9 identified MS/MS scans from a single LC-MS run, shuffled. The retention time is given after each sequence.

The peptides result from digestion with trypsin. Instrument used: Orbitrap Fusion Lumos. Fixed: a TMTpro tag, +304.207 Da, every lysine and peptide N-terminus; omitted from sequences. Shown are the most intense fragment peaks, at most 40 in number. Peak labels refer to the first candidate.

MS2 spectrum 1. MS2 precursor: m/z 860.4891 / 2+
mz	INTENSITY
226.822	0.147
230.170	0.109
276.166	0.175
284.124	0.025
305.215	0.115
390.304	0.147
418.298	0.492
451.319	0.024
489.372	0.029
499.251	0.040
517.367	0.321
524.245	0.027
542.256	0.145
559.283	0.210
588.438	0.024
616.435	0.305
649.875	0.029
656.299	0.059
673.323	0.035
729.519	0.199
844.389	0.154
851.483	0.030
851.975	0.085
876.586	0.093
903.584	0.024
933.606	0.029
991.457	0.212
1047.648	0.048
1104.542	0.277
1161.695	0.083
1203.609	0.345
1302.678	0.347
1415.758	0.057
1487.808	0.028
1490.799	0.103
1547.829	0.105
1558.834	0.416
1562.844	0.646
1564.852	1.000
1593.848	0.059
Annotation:
m/z 276.166: y(2)
m/z 559.283: y(5)
m/z 673.323: y(6)
m/z 844.389: y(8)
m/z 991.457: y(9)
m/z 1104.542: y(10)
m/z 1203.609: y(11)
m/z 1302.678: y(12)
m/z 418.298: b(1)
m/z 517.367: b(2)
m/z 616.435: b(3)
m/z 729.519: b(4)
m/z 876.586: b(5)
m/z 933.606: b(6)
m/z 1047.648: b(7)
m/z 1161.695: b(8)
m/z 542.256: y(5)-NH3
m/z 656.299: y(6)-NH3
m/z 390.304: a(1)
m/z 489.372: a(2)
m/z 588.438: a(3)
m/z 851.483: precursor-H2O++
m/z 851.975: precursor-NH3++
m/z 284.124: int. PGE
m/z 305.215: whole tag
Proposed peptides: {"LVVLFGNNPGETR": "secure, 99%"}
Retention time: 82.3 min

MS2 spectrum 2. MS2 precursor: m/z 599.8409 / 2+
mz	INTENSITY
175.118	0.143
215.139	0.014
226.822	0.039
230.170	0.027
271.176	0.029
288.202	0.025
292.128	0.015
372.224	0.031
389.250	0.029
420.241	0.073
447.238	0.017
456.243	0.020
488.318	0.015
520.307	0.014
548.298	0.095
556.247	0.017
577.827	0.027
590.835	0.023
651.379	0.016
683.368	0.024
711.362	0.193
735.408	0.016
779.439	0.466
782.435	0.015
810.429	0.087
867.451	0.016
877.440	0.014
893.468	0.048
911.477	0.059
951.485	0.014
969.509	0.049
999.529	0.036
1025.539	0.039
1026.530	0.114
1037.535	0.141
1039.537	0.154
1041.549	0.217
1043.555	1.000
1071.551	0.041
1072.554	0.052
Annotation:
m/z 175.118: y(1)
m/z 288.202: y(2)
m/z 389.250: y(3)
m/z 488.318: y(4)
m/z 651.379: y(5)
m/z 779.439: y(7)
m/z 420.241: b(1)
m/z 548.298: b(3)
m/z 711.362: b(4)
m/z 810.429: b(5)
m/z 911.477: b(6)
m/z 271.176: y(2)-NH3
m/z 372.224: y(3)-NH3
m/z 893.468: b(6)-H2O
m/z 520.307: a(3)
m/z 683.368: a(4)
m/z 782.435: a(5)
m/z 590.835: precursor-H2O++
m/z 292.128: int. GAY
Proposed peptides: {"DGAYVTLR": "secure, 99%"}
Retention time: 50.9 min

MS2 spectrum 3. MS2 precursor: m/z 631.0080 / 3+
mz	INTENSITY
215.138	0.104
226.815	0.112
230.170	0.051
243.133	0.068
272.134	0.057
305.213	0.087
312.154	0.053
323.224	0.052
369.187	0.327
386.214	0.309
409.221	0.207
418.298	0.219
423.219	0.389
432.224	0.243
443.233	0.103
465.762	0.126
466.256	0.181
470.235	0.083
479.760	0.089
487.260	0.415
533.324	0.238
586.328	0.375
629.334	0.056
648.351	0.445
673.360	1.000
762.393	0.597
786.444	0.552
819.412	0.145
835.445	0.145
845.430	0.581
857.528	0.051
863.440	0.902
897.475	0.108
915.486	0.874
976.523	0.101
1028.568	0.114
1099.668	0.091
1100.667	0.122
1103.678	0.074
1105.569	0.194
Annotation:
m/z 386.214: y(3)
m/z 487.260: y(4)
m/z 586.328: y(5)
m/z 673.360: y(6)
m/z 786.444: y(7)
m/z 915.486: y(8)
m/z 1028.568: y(9)
m/z 418.298: b(1)
m/z 533.324: b(2)
m/z 648.351: b(3)
m/z 762.393: b(4)
m/z 863.440: b(5)
m/z 976.523: b(6)
m/z 1105.569: b(7)
m/z 272.134: y(2)-NH3
m/z 369.187: y(3)-NH3
m/z 470.235: y(4)-NH3
m/z 897.475: y(8)-H2O
m/z 845.430: b(5)-H2O
m/z 835.445: a(5)
m/z 215.138: int. TI
m/z 243.133: int. IE
m/z 305.213: whole tag
Proposed peptides: {"LDDNTIEISVTPNR": "secure, 99%"}
Retention time: 66.9 min

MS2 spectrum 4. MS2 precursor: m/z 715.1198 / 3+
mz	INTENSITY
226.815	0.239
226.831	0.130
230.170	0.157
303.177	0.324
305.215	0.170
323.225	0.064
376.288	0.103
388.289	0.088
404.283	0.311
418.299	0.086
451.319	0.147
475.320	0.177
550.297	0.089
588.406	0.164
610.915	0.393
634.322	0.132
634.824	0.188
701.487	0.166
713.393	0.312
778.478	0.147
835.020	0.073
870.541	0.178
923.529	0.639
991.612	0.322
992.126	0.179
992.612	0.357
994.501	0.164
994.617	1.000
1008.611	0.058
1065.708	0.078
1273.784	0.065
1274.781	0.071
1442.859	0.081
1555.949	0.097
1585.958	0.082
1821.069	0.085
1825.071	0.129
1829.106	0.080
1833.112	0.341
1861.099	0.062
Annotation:
m/z 303.177: y(2)
m/z 713.393: y(6)
m/z 923.529: y(8)
m/z 1442.859: y(10)
m/z 1555.949: y(11)
m/z 778.478: y(11)++
m/z 835.020: y(12)++
m/z 870.541: y(13)++
m/z 404.283: b(1)
m/z 475.320: b(2)
m/z 588.406: b(3)
m/z 701.487: b(4)
m/z 610.915: b(6)++
m/z 376.288: a(1)
m/z 305.215: whole tag
Proposed peptides: {"VAILSKPLPLAEQR": "secure, 99%"}
Retention time: 77.5 min

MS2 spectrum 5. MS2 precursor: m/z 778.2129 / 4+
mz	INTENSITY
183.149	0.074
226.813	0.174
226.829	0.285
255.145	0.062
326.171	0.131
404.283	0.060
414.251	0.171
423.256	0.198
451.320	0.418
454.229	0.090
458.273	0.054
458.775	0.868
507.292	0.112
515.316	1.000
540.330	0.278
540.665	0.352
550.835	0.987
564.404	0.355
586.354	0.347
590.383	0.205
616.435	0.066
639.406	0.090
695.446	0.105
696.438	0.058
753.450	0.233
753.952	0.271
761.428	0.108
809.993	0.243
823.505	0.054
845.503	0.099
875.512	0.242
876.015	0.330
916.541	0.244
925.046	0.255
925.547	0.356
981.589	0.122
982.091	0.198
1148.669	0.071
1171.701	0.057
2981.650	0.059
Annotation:
m/z 451.320: y(1)
m/z 564.404: y(2)
m/z 695.446: y(3)
m/z 823.505: y(4)
m/z 1148.669: y(7)
m/z 404.283: b(1)
m/z 616.435: b(3)
m/z 845.503: b(5)
m/z 639.406: b(6)++
m/z 753.450: b(9)++
m/z 809.993: b(10)++
m/z 875.512: b(11)++
m/z 925.046: b(12)++
m/z 981.589: b(13)++
m/z 916.541: b(12)-NH3++
m/z 326.171: int. PLD
m/z 454.229: int. PLDQ
m/z 753.952: b(9)++ iso1
m/z 876.015: b(11)++ iso1
m/z 925.547: b(12)++ iso1
m/z 982.091: b(13)++ iso1
Proposed peptides: {"VLVNDKGGNLMVLPLDQMLK": "secure, 99%"}
Retention time: 90.1 min

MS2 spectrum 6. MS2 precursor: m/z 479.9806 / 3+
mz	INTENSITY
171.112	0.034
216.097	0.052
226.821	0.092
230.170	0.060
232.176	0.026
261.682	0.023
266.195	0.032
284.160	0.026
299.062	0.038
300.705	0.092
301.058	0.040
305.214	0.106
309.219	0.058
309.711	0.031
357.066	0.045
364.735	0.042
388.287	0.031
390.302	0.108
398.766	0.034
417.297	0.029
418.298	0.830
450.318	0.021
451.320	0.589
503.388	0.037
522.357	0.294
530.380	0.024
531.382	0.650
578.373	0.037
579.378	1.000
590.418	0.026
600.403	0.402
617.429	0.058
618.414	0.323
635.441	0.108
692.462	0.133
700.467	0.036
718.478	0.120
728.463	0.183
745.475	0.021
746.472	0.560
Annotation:
m/z 451.320: y(1)
m/z 522.357: y(2)
m/z 261.682: y(2)++
m/z 579.378: y(3)
m/z 692.462: y(4)
m/z 418.298: b(1)
m/z 531.382: b(2)
m/z 618.414: b(3)
m/z 746.472: b(4)
m/z 600.403: b(3)-H2O
m/z 728.463: b(4)-H2O
m/z 390.302: a(1)
m/z 503.388: a(2)
m/z 590.418: a(3)
m/z 718.478: a(4)
m/z 171.112: int. LG
m/z 216.097: int. SQ
m/z 305.214: whole tag
Proposed peptides: {"LLSQLGAK": "secure, 99%"}
Retention time: 74.2 min

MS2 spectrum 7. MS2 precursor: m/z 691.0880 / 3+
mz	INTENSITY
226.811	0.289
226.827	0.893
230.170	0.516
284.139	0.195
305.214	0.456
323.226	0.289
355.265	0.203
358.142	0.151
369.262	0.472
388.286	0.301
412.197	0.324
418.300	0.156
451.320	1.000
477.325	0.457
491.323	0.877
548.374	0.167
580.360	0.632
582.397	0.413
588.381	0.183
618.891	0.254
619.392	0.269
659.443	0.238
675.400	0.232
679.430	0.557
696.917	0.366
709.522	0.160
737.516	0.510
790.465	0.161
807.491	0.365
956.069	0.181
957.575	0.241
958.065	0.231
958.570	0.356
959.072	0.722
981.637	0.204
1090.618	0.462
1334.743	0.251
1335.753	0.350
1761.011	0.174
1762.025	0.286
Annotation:
m/z 451.320: y(1)
m/z 580.360: y(2)
m/z 679.430: y(3)
m/z 807.491: y(4)
m/z 1090.618: y(6)
m/z 1334.743: y(8)
m/z 737.516: b(1)
m/z 369.262: b(1)++
m/z 981.637: b(3)
m/z 491.323: b(3)++
m/z 696.917: b(6)++
m/z 790.465: y(4)-NH3
m/z 709.522: a(1)
m/z 284.139: int. PW
m/z 412.197: int. PWQ
m/z 305.214: whole tag
m/z 1335.753: y(8) iso1
Proposed peptides: {"KPFPWQVEK": "secure, 99%"}
Retention time: 72.1 min

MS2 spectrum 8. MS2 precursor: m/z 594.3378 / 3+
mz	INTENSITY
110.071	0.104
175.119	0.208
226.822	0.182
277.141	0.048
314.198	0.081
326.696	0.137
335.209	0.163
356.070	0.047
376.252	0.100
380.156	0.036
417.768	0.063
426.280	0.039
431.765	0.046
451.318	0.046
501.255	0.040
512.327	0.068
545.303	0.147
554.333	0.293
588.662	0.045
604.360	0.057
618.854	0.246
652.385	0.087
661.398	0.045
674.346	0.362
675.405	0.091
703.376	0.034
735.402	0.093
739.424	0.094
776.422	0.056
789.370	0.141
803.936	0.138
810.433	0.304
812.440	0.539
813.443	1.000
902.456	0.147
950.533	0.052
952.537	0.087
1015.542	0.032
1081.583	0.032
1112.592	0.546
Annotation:
m/z 175.119: y(1)
m/z 545.303: y(4)
m/z 674.346: y(5)
m/z 789.370: y(6)
m/z 902.456: y(7)
m/z 1015.542: y(8)
m/z 1112.592: y(9)
m/z 703.376: y(11)++
m/z 376.252: b(1)
m/z 335.209: b(3)++
m/z 554.333: b(7)++
m/z 618.854: b(8)++
m/z 739.424: b(10)++
m/z 652.385: b(3)-NH3
m/z 326.696: b(3)-NH3++
m/z 431.765: b(5)-NH3++
m/z 588.662: precursor-NH3+++
m/z 110.071: imm H
Proposed peptides: {"AHRPIIDELQER": "secure, 99%"}
Retention time: 46.9 min

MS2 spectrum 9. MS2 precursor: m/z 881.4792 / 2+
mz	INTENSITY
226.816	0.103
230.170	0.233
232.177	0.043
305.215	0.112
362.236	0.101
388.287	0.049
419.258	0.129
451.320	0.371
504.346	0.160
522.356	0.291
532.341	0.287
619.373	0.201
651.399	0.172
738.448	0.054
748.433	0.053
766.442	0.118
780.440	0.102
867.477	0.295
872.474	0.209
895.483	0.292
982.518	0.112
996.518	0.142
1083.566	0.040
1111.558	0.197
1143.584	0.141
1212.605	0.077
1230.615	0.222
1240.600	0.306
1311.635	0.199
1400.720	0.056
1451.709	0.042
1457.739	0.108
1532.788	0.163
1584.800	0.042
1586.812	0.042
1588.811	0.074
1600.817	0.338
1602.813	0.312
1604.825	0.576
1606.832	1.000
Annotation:
m/z 451.320: y(1)
m/z 522.356: y(2)
m/z 651.399: y(3)
m/z 780.440: y(4)
m/z 867.477: y(5)
m/z 996.518: y(6)
m/z 1143.584: y(7)
m/z 1230.615: y(8)
m/z 1400.720: y(10)
m/z 362.236: b(1)
m/z 419.258: b(2)
m/z 532.341: b(3)
m/z 619.373: b(4)
m/z 766.442: b(5)
m/z 895.483: b(6)
m/z 982.518: b(7)
m/z 1111.558: b(8)
m/z 1240.600: b(9)
m/z 1311.635: b(10)
m/z 1212.605: y(8)-H2O
m/z 748.433: b(5)-H2O
m/z 504.346: a(3)
m/z 738.448: a(5)
m/z 1083.566: a(8)
m/z 872.474: precursor-H2O++
m/z 305.215: whole tag
Proposed peptides: {"GGISFESEEAK": "secure, 99%"}
Retention time: 58.0 min